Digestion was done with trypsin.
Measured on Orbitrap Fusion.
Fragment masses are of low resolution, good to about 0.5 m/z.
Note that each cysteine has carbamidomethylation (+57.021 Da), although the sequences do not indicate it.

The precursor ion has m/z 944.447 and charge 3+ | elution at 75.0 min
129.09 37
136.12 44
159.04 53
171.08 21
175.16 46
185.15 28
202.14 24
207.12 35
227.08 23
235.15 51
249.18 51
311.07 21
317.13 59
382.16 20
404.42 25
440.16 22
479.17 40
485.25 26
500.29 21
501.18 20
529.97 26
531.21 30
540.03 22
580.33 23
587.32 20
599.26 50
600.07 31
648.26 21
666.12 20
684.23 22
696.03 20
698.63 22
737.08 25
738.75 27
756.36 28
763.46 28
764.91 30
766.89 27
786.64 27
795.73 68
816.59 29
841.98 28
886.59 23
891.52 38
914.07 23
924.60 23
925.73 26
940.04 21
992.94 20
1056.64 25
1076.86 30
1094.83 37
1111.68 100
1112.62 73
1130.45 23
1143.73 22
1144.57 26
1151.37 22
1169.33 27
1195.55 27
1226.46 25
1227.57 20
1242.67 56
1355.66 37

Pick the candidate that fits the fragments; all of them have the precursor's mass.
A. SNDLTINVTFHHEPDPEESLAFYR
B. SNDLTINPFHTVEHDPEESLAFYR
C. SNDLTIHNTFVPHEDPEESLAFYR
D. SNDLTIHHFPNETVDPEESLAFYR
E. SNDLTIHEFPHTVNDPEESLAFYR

Choose C, SNDLTIHNTFVPHEDPEESLAFYR.

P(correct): 99%
Marked peaks: 1111.68 -> y9 | 1112.62 -> y9 M+1 | 795.73 -> y13 2+ | 317.13 -> b3 | 1242.67 -> b11 | 175.16 -> y1 | 136.12 -> Y immonium | 1355.66 -> y11 | 1094.83 -> y18 2+ | 531.21 -> b5 | 185.15 -> b2-NH3 | 763.46 -> b7-H2O | 756.36 -> y6 | 485.25 -> y3 | 1226.46 -> y10 | 202.14 -> b2 | 886.59 -> b23 3+ | 1143.73 -> b10 | 1151.37 -> y19 2+ | 1227.57 -> y10 M+1